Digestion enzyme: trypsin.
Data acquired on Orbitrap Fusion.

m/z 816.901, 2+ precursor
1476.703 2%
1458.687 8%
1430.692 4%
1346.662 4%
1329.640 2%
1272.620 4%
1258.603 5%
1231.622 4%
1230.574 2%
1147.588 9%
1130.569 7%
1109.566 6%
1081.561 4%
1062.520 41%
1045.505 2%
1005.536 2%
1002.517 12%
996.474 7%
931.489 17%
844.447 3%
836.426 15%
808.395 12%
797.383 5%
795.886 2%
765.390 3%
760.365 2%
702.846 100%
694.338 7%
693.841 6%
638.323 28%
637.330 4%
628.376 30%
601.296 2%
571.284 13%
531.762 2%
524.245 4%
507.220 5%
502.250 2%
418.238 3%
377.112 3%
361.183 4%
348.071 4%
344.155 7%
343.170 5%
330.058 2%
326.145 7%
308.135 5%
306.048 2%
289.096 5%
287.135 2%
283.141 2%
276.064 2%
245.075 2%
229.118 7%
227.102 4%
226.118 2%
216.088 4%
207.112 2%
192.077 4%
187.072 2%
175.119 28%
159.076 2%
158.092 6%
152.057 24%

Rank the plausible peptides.
  LDEGRPEAQLYGER 99%

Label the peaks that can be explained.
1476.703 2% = n/a
1458.687 8% = b13
1430.692 4% = a13
1346.662 4% = n/a
1329.640 2% = b12
1272.620 4% = b11
1258.603 5% = n/a
1231.622 4% = n/a
1230.574 2% = n/a
1147.588 9% = n/a
1130.569 7% = n/a
1109.566 6% = b10
1081.561 4% = a10
1062.520 41% = y9
1045.505 2% = n/a
1005.536 2% = n/a
1002.517 12% = n/a
996.474 7% = b9
931.489 17% = n/a
844.447 3% = n/a
836.426 15% = y7
808.395 12% = precursor-NH3^2
797.383 5% = b7
795.886 2% = n/a
765.390 3% = y6
760.365 2% = y13^2
702.846 100% = y12^2
694.338 7% = y12-NH3^2
693.841 6% = y12-H2O^2
638.323 28% = y11^2
637.330 4% = y5
628.376 30% = n/a
601.296 2% = y10-NH3^2
571.284 13% = b5
531.762 2% = y9^2
524.245 4% = y4
507.220 5% = y4-NH3
502.250 2% = n/a
418.238 3% = n/a
377.112 3% = n/a
361.183 4% = y3
348.071 4% = n/a
344.155 7% = y3-NH3
343.170 5% = y3-H2O
330.058 2% = n/a
326.145 7% = n/a
308.135 5% = n/a
306.048 2% = n/a
289.096 5% = n/a
287.135 2% = y2-NH3
283.141 2% = n/a
276.064 2% = n/a
245.075 2% = int DE
229.118 7% = b2
227.102 4% = int PE
226.118 2% = n/a
216.088 4% = n/a
207.112 2% = n/a
192.077 4% = n/a
187.072 2% = int EG
175.119 28% = y1
159.076 2% = int EG-CO
158.092 6% = y1-NH3
152.057 24% = n/a
Probable co-eluting peptide: GAC[Carbamidomethyl]DTQASTDPLTAAR (2+, m/z 817.88): 289.096: b3, 418.238: y4, 628.376: y6, 844.447: y8, 931.489: y9, 1002.517: y10, 1231.622: y12, 1346.662: y13